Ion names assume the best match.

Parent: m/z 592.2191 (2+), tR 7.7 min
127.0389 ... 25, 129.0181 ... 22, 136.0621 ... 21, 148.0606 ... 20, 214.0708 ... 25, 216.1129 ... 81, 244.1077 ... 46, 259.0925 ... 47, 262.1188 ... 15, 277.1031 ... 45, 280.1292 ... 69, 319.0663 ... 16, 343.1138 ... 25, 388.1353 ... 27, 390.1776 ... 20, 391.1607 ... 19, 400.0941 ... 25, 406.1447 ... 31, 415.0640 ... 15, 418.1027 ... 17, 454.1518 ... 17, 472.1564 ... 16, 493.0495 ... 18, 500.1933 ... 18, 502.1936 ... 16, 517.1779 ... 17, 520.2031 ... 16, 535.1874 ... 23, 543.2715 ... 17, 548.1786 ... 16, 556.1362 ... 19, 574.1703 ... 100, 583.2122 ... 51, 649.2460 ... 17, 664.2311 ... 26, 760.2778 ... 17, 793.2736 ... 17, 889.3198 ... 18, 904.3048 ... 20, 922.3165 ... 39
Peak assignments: 148.0606 [y1] | 244.1077 [b3-H2O] | 259.0925 [y2-H2O] | 262.1188 [b3] | 277.1031 [y2] | 388.1353 [y3-H2O] | 391.1607 [b4] | 406.1447 [y3] | 502.1936 [b5-H2O] | 517.1779 [y4-H2O] | 520.2031 [b5] | 535.1874 [y4] | 583.2122 [precursor-H2O²⁺] | 649.2460 [b6] | 664.2311 [y5] | 760.2778 [b7-H2O] | 793.2736 [y6] | 889.3198 [b8-H2O] | 904.3048 [y7-H2O] | 922.3165 [y7]
Interpretation: FGGEEEEEEE (confidence 0.99)
Chemical formula: C48H66N10O25
Monoisotopic mass: 1182.4201 Da
Precursor mass error: +3.0 ppm
Matched intensity: 48%
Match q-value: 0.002
Source protein: Cysteine/serine-rich nuclear protein 1 (CSRNP1, Q96S65)
Residues: 402-411
Organism: Homo sapiens
Neutral mass: 1182.424 Da
Stretches of unproven order: F1-G3

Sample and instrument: The material is from Homo sapiens. Recorded for this sample: strain: A375; material: melanoma cells; extract: MHC class I immunopeptides (mild acid elution); method: Orbitrap Astral, data dependent acquisition. No protease was added before measurement. Ion dissociation was performed by HCD.